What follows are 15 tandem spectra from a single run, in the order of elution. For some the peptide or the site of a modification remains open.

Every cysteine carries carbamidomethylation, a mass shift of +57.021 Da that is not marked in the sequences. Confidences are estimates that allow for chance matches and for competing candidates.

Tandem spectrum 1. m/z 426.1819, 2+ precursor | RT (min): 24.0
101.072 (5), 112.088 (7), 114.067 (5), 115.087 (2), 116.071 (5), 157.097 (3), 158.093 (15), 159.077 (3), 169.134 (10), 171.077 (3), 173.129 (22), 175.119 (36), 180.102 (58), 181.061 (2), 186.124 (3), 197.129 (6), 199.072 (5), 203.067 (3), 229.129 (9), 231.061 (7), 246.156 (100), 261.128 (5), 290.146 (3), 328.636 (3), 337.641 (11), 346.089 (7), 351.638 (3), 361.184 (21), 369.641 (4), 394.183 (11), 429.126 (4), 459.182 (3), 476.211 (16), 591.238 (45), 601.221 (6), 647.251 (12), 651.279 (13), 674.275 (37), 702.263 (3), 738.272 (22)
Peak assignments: y2 (246.156) | y5 (591.238) | y6-CH4SO (674.275) | y1 (175.119) | y6 (738.272) | y3 (361.184) | y4 (476.211) | y1-NH3 (158.093) | y6-CH4SO^2+ (337.641) | precursor-CH4SO^2+ (394.183) | y2-NH3 (229.129) | internal DDD (346.089) | internal DD (231.061) | immonium R-NH3 (112.088) | b2-CH4SO (197.129) | b2 (261.128) | y6^2+ (369.641) | internal DD-CO (203.067) | y4-NH3 (459.182)
Suggested sequence: IM(+15.99)DDDAR - 99%
Modifications: oxidation on M2 | Stretches of unproven order: none

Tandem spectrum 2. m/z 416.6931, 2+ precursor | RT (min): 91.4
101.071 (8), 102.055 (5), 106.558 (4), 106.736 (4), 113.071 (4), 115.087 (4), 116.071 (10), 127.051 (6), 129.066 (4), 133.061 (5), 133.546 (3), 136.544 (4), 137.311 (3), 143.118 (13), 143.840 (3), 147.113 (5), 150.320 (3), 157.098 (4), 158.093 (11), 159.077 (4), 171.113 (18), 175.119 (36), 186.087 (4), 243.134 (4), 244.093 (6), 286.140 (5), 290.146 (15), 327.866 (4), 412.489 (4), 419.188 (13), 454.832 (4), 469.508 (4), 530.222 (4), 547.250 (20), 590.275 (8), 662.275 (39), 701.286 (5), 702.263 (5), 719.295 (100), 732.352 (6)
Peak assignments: y6 (719.295) | y5 (662.275) | y1 (175.119) | y4 (547.250) | b2 (171.113) | y2 (290.146) | a2 (143.118) | y3 (419.188) | y1-NH3 (158.093) | immonium Q (101.071) | internal DQ (244.093) | y6-H2O (701.286) | b3 (286.140) | y6-NH3 (702.263) | immonium E (102.055) | y4-NH3 (530.222)
Suggested sequence: LGDQEDR - 99%
Modifications: none | Stretches of unproven order: none

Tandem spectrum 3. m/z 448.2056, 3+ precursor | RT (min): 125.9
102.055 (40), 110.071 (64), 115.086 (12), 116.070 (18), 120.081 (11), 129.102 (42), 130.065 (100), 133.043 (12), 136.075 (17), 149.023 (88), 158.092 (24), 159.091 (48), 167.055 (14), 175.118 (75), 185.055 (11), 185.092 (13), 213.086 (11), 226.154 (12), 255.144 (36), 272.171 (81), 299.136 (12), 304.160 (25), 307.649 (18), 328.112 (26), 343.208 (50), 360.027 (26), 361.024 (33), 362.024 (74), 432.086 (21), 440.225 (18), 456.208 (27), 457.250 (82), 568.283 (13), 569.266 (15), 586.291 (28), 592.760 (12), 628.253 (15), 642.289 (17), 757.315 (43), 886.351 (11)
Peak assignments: y4 (457.250) | y2 (272.171) | y1 (175.118) | y3 (343.208) | immonium W (159.091) | b6 (757.315) | immonium E (102.055) | y2-NH3 (255.144) | y5 (586.291) | b4 (456.208) | internal PDD (328.112) | y1-NH3 (158.092) | y4-NH3 (440.225) | b5 (642.289) | y5-NH3 (569.266) | y5-H2O (568.283) | internal PD-CO (185.092) | b2 (226.154) | b7 (886.351) | internal PD (213.086)
Suggested sequence: KPDDWDENAPR - 99%
Modifications: none | Protein's organism: Brugia malayi | Stretches of unproven order: K1-P2

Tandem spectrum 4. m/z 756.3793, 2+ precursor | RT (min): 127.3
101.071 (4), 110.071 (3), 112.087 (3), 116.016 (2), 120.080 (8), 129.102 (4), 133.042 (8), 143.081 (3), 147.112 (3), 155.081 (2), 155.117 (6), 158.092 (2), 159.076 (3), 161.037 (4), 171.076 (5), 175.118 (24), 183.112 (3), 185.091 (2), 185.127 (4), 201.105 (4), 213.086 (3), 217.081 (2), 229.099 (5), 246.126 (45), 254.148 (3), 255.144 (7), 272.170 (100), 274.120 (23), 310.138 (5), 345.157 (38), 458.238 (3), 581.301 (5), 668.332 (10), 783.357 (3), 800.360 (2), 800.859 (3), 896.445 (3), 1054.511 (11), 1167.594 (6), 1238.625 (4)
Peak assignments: y2 (272.170) | a2 (246.126) | b3 (345.157) | y1 (175.118) | b2 (274.120) | y10 (1054.511) | y6 (668.332) | a1 (133.042) | y2-NH3 (255.144) | y11 (1167.594) | y5 (581.301) | internal PPD (310.138) | internal LA (185.127) | y12 (1238.625) | y7 (783.357) | b4 (458.238) | internal PD (213.086) | internal GT (159.076) | y8 (896.445) | immonium R-NH3 (112.087) | y1-NH3 (158.092) | internal SP (185.091)
Suggested sequence: CLALGTIDSPPDPR - 99%
Modifications: only the fixed ones | Protein's organism: Brugia malayi | Stretches of unproven order: C1-L2, G5-T6, P10-D12

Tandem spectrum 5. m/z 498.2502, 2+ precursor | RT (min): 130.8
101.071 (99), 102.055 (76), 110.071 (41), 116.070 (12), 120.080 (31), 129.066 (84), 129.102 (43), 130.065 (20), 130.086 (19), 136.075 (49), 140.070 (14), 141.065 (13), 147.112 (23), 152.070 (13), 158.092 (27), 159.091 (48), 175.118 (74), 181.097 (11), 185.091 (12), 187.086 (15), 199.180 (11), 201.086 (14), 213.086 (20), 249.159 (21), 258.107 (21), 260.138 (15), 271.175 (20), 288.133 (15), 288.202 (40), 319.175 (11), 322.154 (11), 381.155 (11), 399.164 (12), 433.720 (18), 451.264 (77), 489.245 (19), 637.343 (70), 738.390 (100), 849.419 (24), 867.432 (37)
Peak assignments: y5 (738.390) | a2 (101.071) | b2 (129.066) | y3 (451.264) | immonium E (102.055) | y1 (175.118) | y4 (637.343) | immonium Y (136.075) | immonium W (159.091) | y2 (288.202) | y6 (867.432) | y1-NH3 (158.092) | y6-H2O (849.419) | b3 (258.107) | y2-NH3 (271.175) | precursor-H2O^2+ (489.245) | internal TW (288.133) | internal TW-CO (260.138) | internal AE (201.086) | y4^2+ (319.175)
Suggested sequence: GAETWYLR - 99%
Modifications: none | Protein's organism: Brugia malayi | Stretches of unproven order: G1-A2

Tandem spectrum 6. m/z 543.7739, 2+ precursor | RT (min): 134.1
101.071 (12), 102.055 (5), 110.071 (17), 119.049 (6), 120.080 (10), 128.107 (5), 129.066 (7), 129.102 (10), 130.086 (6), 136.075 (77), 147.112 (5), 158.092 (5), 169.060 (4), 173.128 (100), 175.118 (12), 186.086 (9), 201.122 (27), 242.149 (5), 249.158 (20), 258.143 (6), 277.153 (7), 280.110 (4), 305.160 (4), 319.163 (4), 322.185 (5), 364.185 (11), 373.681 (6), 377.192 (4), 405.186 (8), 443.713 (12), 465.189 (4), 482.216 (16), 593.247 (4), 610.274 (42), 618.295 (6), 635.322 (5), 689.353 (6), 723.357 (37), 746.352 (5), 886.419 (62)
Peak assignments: a2 (173.128) | immonium Y (136.075) | y6 (886.419) | y4 (610.274) | y5 (723.357) | b2 (201.122) | internal IY-CO (249.158) | y3 (482.216) | y6^2+ (443.713) | y1 (175.118) | immonium Q (101.071) | b3 (364.185) | immonium F (120.080) | internal IY (277.153) | internal LQ (242.149) | y2 (322.185) | y1-NH3 (158.092) | y2-NH3 (305.160) | y4-NH3 (593.247) | y3-NH3 (465.189)
Suggested sequence: SIYLQCFR - 99%
Modifications: only the fixed ones | Protein's organism: Brugia malayi | Stretches of unproven order: S1-I2

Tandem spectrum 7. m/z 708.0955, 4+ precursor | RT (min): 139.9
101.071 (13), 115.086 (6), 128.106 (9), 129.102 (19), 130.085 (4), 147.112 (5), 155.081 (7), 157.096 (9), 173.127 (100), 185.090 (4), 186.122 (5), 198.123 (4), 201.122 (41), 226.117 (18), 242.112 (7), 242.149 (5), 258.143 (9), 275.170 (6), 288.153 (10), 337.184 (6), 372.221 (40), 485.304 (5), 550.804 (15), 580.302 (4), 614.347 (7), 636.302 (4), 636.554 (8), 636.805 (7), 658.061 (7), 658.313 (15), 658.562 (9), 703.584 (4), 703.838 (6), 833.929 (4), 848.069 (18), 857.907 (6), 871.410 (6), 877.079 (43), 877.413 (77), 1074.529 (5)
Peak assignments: a2 (173.127) | y24^3+ 13C (877.413) | y24^3+ (877.079) | b2 (201.122) | y3 (372.221) | y1-H2O (129.102) | internal PQ (226.117) | y23^3+ (848.069) | y24^4+ 13C (658.313) | immonium Q (101.071) | b3 (288.153) | y2-NH3 (258.143) | y24^4+ 13C2 (658.562) | internal SP-CO (157.096) | y23^4+ 13C (636.554) | y23^4+ 13C2 (636.805) | internal PG (155.081) | y5 (614.347) | internal SPG (242.112) | y24^4+ (658.061) | y2 (275.170) | y15^2+ (857.907) | precursor-NH3^4+ (703.838) | internal GK (186.122) | y4 (485.304) | y1 (147.112) | internal SP (185.090) | y1-NH3 (130.085) | internal PQ-CO (198.123) | precursor-H2O^4+ (703.584) | y23^4+ (636.302)
Suggested sequence: TVSPGMGKDELGSNDKEEQNVEIPQK - 90%
Modifications: none | Stretches of unproven order: T1-V2, P4-L11, G12-V21

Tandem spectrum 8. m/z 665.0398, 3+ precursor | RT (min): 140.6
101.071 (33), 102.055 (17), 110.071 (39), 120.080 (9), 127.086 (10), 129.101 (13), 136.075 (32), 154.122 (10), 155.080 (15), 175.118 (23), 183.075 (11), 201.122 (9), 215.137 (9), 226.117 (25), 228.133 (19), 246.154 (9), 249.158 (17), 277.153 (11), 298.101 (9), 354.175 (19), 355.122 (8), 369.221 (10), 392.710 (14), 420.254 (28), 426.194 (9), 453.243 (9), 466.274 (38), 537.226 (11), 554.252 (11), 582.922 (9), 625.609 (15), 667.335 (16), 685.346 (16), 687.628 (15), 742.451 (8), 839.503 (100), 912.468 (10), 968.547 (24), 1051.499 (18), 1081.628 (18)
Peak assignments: y7 (839.503) | a1 (101.071) | y7^2+ (420.254) | internal PQ (226.117) | y8 (968.547) | y1 (175.118) | internal VQ (228.133) | internal PQQ (354.175) | y9 (1081.628) | immonium E (102.055) | b7 (685.346) | b7-H2O (667.335) | b6-H2O (554.252) | b2-NH3 (183.075) | b9 (912.468) | internal TI (215.137) | b3-NH3 (298.101) | internal PQQV (453.243) | internal VT (201.122) | y6 (742.451) | b4-NH3 (355.122)
Suggested sequence: QADGVTIVQLEPQQVVLR - 90%
Modifications: none | Protein's organism: Brugia malayi | Stretches of unproven order: Q1-I7, V8-Q9, Q13-L17

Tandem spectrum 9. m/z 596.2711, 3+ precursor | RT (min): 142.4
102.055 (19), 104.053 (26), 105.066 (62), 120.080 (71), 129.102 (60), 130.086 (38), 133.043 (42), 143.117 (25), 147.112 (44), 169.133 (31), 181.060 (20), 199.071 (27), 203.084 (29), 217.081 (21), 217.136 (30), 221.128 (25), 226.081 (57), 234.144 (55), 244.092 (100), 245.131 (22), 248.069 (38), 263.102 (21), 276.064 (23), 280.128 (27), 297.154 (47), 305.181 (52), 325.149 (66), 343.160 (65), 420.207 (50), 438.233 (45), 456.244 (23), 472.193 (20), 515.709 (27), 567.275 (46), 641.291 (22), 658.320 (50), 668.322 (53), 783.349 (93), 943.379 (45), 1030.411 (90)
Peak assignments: b2 (244.092) | y7 (783.349) | y9 (1030.411) | immonium F (120.080) | b3-H2O (325.149) | b3 (343.160) | y1-H2O (129.102) | b2-H2O (226.081) | y2 (234.144) | y6 (668.322) | y3 (305.181) | y4 (420.207) | b6 (658.320) | y5 (567.275) | b4-H2O (438.233) | y8 (943.379) | y1 (147.112) | immonium C(cam) (133.043) | y1-NH3 (130.086) | internal SC (248.069) | internal LM-CO (217.136) | internal MA (203.084) | y9^2+ (515.709) | internal DT-H2O (199.071) | immonium M (104.053) | b4 (456.244) | internal CD (276.064) | b6-NH3 (641.291) | internal LM (245.131) | internal DT (217.081) | internal FD (263.102) | y8^2+ (472.193) | a1 (102.055)
Suggested sequence: ENVLMAVSCDTFDASK - 99%
Modifications: only the fixed ones | Stretches of unproven order: E1-N2, M5-A6

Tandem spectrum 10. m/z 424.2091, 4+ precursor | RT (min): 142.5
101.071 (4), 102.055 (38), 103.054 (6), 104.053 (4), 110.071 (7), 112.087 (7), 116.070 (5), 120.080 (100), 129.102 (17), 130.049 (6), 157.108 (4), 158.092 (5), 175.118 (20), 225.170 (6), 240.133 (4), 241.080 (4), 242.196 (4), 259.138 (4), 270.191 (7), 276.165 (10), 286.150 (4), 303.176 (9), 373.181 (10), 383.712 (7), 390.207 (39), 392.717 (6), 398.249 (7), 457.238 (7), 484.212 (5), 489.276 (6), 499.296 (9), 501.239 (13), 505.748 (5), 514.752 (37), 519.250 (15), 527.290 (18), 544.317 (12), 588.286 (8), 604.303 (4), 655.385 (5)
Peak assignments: immonium F (120.080) | y3 (390.207) | immonium E (102.055) | b8^2+ (514.752) | y1 (175.118) | b4 (527.290) | y4 (519.250) | y4-H2O (501.239) | y2 (276.165) | y3-NH3 (373.181) | a4 (499.296) | b9^2+ (588.286) | b3 (398.249) | immonium R-NH3 (112.087) | b2 (270.191) | b7^2+ (457.238) | b6-H2O^2+ (383.712) | b6^2+ (392.717) | y1-NH3 (158.092) | b8-H2O^2+ (505.748) | b5 (655.385) | a2 (242.196) | y1-H2O (157.108) | immonium Q (101.071) | y2-NH3 (259.138)
Suggested sequence: RIQEKEEDFENTR - 99%
Modifications: none | Stretches of unproven order: R1-I2

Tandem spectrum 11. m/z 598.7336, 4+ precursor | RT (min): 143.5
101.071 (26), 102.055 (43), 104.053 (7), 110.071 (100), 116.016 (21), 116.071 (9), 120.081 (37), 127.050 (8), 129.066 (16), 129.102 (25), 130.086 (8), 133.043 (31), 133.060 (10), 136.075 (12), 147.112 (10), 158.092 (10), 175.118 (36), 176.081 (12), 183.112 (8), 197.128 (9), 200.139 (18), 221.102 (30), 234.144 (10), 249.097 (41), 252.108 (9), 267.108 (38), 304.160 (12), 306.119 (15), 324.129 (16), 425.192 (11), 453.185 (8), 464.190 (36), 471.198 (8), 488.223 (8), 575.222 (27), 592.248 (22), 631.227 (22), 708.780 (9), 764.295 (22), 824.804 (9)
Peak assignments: immonium H (110.071) | a1 (102.055) | b2-H2O (249.097) | b2 (267.108) | immonium F (120.081) | y1 (175.118) | y3 (464.190) | immonium C(cam) (133.043) | y4-NH3 (575.222) | immonium Q (101.071) | y6 (764.295) | y4 (592.248) | b5 (631.227) | b3 (324.129) | b3-H2O (306.119) | y2 (304.160) | y1-NH3 (158.092) | internal HN (252.108) | y13^2+ (824.804) | b4 (471.198) | b4-H2O (453.185)
Suggested sequence: EHGFCLDCQHNTEGDQCER - 99%
Modifications: only the fixed ones | Stretches of unproven order: E1-H2, D7-E13, G14-D15

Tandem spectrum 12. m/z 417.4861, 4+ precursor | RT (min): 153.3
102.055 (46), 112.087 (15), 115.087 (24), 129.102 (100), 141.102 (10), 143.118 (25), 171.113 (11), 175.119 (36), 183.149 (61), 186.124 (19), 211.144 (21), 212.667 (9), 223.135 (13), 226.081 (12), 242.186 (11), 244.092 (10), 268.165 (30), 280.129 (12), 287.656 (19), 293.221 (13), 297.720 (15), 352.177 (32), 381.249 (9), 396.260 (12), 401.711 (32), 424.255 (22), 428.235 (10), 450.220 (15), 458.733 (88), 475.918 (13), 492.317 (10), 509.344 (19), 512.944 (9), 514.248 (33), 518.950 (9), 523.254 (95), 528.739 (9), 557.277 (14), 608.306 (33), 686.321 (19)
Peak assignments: y8^2+ (523.254) | y7^2+ (458.733) | internal PI-CO (183.149) | immonium E (102.055) | y1 (175.119) | y10^2+ (608.306) | y8-H2O^2+ (514.248) | y5^2+ (352.177) | y6^2+ (401.711) | internal PIG (268.165) | internal IG-CO (143.118) | b8-H2O^2+ (424.255) | internal PI (211.144) | y4^2+ (287.656) | b5 (509.344) | y5-NH3 (686.321) | immonium R-NH3 (112.087) | y7-NH3^2+ (450.220) | y4-NH3 (557.277) | y3^2+ (223.135) | y12^3+ (475.918) | internal KPIG (396.260) | internal EN-H2O (226.081) | b2 (242.186) | internal IG (171.113) | internal EN (244.092) | b5-NH3 (492.317) | y3-NH3 (428.235) | internal PIGL (381.249)
Suggested sequence: LKPIGLENVEENRR - 98%
Modifications: none | Protein's organism: Brugia malayi | Stretches of unproven order: L1-K2, P3-I4, N12-R13

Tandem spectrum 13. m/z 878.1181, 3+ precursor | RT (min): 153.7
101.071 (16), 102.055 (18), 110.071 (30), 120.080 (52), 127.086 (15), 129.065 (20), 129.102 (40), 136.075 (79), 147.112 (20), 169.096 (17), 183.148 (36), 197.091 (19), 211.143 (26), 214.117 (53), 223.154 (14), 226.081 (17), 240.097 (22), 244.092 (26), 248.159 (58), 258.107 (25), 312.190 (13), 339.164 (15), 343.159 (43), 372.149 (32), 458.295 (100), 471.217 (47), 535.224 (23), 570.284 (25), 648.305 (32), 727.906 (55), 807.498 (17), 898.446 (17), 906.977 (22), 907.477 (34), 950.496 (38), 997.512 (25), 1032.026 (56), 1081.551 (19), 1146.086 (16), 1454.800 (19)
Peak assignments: y4 (458.295) | immonium Y (136.075) | y2 (248.159) | y19^2+ (1032.026) | y13^2+ (727.906) | b2 (214.117) | b4 (471.217) | b3 (343.159) | y1-H2O (129.102) | y18^2+ (950.496) | internal PI-CO (183.148) | y17^2+ 13C (907.477) | internal PGDQHI (648.305) | internal NEQ (372.149) | immonium H (110.071) | internal NE (244.092) | internal PI (211.143) | b5 (570.284) | internal EQ (258.107) | internal PGDQH (535.224) | y17^2+ (906.977) | internal EQ-H2O (240.097) | y1 (147.112) | y13 (1454.800) | y20^2+ (1081.551) | b2-NH3 (197.091) | immonium E (102.055) | y7 (807.498) | internal NE-H2O (226.081) | immonium Q (101.071) | internal PIT (312.190)
Suggested sequence: VNEQVYSGSVDPGDQHIHLVPITK - 90%
Modifications: none | Stretches of unproven order: V1-N2, G8-D11, P12-I17, H18-V20, P21-I22

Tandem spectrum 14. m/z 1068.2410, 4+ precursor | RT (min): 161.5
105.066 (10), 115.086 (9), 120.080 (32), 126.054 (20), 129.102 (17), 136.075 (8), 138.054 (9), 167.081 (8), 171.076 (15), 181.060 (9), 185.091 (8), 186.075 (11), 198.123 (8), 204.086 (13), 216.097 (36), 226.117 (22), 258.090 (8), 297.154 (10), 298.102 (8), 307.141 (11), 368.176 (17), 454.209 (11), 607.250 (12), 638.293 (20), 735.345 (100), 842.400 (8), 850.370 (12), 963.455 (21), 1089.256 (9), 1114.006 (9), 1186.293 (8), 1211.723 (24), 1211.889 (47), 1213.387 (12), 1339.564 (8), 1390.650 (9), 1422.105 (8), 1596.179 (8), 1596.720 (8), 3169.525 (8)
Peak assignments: y6 (735.345) | b2 (216.097) | immonium F (120.080) | internal PQ (226.117) | y8 (963.455) | y5 (638.293) | y6^2+ (368.176) | y1-H2O (129.102) | y7 (850.370) | y3 (454.209) | y2 (307.141) | internal PQA (297.154) | y29-NH3^2+ (1596.720) | internal PS (185.091) | internal PQ-CO (198.123) | internal PS-H2O (167.081) | b30-NH3^2+ (1596.179) | b27-H2O^2+ (1422.105)
Suggested sequence: SQLPQASM(+15.99)SDDITTGNKLENQGDDDPSIFSVLDPPSFCK - 60%

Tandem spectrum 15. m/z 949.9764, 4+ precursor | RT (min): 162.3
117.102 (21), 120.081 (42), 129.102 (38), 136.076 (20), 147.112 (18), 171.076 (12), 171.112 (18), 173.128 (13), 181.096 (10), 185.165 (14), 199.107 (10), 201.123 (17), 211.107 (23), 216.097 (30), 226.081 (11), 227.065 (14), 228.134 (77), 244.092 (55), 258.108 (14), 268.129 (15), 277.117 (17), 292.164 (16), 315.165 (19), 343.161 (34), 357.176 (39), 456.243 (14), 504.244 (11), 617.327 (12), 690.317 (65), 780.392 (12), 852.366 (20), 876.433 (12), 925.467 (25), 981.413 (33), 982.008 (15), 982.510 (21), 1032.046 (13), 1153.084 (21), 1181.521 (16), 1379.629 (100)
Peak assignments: y12 (1379.629) | b2 (228.134) | y12^2+ (690.317) | internal QD (244.092) | immonium F (120.081) | b3 (357.176) | y1-H2O (129.102) | internal VQD (343.161) | y8 (981.413) | internal NT (216.097) | b16^2+ (925.467) | b2-NH3 (211.107) | b17^2+ 13C (982.510) | b20^2+ (1153.084) | immonium Y (136.076) | y7 (852.366) | internal VTN (315.165) | internal PT-CO (171.112) | y1 (147.112) | internal VT (201.123) | internal EF (277.117) | y10 (1181.521) | internal YK (292.164) | b17^2+ (982.008) | internal LVQD (456.243) | internal QE (258.108) | internal VT-CO (173.128) | b6 (780.392) | b5 (617.327) | b4 (504.244) | internal PT (199.107) | internal PT-H2O (181.096)
Suggested sequence: VQEFIYKPSNTEVTNVLVQDIPTSIENDDDFVK - 90%
Modifications: none | Protein's organism: Brugia malayi | Stretches of unproven order: V1-Q2, K7-V16, V18-D20, P22-T23, S24-I25, N27-V32

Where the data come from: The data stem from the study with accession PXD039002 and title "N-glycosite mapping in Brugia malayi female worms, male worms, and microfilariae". Taxon: Brugia malayi. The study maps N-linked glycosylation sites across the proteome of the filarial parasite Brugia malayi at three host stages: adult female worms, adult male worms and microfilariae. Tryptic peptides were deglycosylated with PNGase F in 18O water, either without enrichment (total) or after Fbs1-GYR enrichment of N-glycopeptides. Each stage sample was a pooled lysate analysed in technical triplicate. Recorded for this sample: material: whole worms; time: adult male; treatment: PNGase F deglycosylation in 18O water; extract: total tryptic peptides (no enrichment). enzyme=trypsin. Mass spectrometer used: Q Exactive.